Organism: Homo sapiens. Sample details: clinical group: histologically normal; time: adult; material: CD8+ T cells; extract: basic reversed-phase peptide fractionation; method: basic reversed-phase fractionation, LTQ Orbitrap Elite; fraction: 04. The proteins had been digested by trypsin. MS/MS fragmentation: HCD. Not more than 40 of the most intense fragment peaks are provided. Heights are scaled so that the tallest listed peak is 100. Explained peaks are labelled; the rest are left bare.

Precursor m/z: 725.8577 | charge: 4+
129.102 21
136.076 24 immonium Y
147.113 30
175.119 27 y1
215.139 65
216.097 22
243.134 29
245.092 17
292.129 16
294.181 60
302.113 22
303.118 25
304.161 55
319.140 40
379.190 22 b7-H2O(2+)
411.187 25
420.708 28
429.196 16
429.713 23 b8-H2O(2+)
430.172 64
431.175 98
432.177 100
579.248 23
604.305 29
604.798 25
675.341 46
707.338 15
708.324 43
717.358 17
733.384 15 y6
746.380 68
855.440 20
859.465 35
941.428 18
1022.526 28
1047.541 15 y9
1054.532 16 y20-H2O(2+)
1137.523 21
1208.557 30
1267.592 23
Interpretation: HAHLSQTTLSGGQSDLGYNSLSKDEVR
Probability: 60%